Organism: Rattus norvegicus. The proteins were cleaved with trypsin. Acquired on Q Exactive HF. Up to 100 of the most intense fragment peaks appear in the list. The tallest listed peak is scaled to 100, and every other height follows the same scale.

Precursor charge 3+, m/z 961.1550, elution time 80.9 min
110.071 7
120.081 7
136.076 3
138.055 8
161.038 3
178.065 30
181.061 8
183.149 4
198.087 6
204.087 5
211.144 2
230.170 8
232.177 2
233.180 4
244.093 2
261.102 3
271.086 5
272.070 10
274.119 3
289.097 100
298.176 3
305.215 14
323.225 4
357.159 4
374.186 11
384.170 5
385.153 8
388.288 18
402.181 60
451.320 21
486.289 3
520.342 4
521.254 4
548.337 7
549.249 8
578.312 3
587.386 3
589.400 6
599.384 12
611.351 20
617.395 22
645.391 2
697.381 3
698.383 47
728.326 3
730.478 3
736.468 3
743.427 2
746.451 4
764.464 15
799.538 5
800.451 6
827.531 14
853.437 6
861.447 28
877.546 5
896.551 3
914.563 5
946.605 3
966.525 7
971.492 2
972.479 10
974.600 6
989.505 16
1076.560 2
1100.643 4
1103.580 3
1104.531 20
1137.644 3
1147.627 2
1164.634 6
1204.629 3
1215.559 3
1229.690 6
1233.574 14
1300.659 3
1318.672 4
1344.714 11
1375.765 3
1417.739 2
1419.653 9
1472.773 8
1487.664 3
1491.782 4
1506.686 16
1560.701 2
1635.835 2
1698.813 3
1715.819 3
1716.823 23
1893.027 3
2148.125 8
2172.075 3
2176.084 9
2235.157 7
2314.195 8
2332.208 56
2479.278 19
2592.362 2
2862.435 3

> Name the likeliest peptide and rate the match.
C[Carbamidomethyl]QIFPSK[TMTpro]PISWEDQYSC[Carbamidomethyl]K[TMTpro] (0.99)

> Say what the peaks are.
F immonium 120.081
Y immonium 136.076
internal-PI-CO 183.149
internal-PI 211.144
internal-DQ 244.093
a2 261.102
b2-H2O 271.086
b2-NH3 272.070
internal-SW 274.119
b2 289.097
internal-PIS 298.176
tag ion 305.215
a3 374.186
b3-H2O 384.170
b3-NH3 385.153
b3 402.181
y1 451.320
internal-SK[TMTpro] 520.342
a4 521.254
b4 549.249
internal-PSK[TMTpro]-H2O 599.384
y2 611.351
internal-PSK[TMTpro] 617.395
y3 698.383
internal-PISWED 728.326
internal-SK[TMTpro]PI 730.478
internal-FPSK[TMTpro] 764.464
internal-PSK[TMTpro]PI 827.531
y4 861.447
internal-PSK[TMTpro]PIS 914.563
y5-H2O 971.492
y5-NH3 972.479
y5 989.505
y6 1104.531
b7-H2O 1147.627
y7-H2O 1215.559
y7 1233.574
b9 1375.765
y8 1419.653
y9 1506.686
y11-H2O 1698.813
y11 1716.823

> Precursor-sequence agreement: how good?
The error is -0.1 ppm, given a calculated m/z of 961.1551.

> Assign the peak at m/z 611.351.
The ion observed at m/z 611.351 is y2. It represents the last 2 residues (CK), charge 1+.

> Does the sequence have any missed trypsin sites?
No.